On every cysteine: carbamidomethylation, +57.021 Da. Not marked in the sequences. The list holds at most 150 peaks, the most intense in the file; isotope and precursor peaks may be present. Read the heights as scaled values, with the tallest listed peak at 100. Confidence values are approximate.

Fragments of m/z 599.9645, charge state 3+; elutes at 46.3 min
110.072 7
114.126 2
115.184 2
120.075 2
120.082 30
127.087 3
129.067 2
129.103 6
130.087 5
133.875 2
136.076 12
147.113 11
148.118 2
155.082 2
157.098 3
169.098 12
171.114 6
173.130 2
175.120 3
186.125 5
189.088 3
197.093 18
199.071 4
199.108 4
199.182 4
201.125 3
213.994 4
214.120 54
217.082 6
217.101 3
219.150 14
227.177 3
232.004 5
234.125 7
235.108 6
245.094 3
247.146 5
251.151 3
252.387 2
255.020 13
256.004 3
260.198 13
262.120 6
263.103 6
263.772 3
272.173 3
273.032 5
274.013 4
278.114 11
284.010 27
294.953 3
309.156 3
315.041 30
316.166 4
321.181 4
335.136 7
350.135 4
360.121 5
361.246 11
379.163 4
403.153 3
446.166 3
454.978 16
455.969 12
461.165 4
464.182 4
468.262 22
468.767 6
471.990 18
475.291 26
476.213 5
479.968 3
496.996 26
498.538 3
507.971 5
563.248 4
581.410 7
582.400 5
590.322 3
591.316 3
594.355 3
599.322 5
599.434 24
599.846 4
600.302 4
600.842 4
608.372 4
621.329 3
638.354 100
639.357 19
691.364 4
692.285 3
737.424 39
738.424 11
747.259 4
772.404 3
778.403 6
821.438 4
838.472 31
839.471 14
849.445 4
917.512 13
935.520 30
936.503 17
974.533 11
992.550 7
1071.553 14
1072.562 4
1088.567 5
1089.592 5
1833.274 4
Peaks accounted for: y5 (638.354) | b2 (214.120) | y6 (737.424) | y7 (838.472) | imm(F) (120.082) | y8 (935.520) | y4 (475.291) | y8++ (468.262) | y5 iso1 (639.357) | b2-NH3 (197.093) | y7 iso1 (839.471) | y2 (260.198) | y8-H2O (917.512) | imm(Y) (136.076) | y6 iso1 (738.424) | y1 (147.113) | y9-H2O (974.533) | YN internal (278.114) | y3 (361.246) | NF-CO internal (234.125) | y9 (992.550) | y1-H2O (129.103) | PT-CO internal (171.114) | NF internal (262.120) | SE internal (217.082) | y8++ iso1 (468.767) | FD-CO internal (235.108) | FD internal (263.103) | y1-NH3 (130.087) | y10-H2O (1088.567) | a2 (186.125) | b4 (476.213) | PT internal (199.108) | SE-H2O internal (199.071) | y7-NH3 (821.438) | NFDS internal (464.182) | b5 (563.248) | FDS internal (350.135) | YNT internal (379.163) | b6 (692.285) | y5-NH3 (621.329) | GP-CO internal (127.087) | SE-CO internal (189.088) | TV internal (201.125) | GP internal (155.082) | y1 iso1 (148.118) | TV-CO internal (173.130)
ID: VNFDSENGPTVYNTLK (0.99)
Calculated mass: 1796.8581 Da
Intensity explained: 59%
Cleavages seen: 13 of 15
From protein: Protein tyrosine phosphatase domain-containing protein 1 (PTPDC1, A2A3K4)
Position in protein: 717-732
Organism: Homo sapiens
Order taken from the database: V1-N2, F3-D4

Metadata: This sample is of Homo sapiens origin. The protein sample was treated with trypsin for digestion. Fragmentation type: HCD.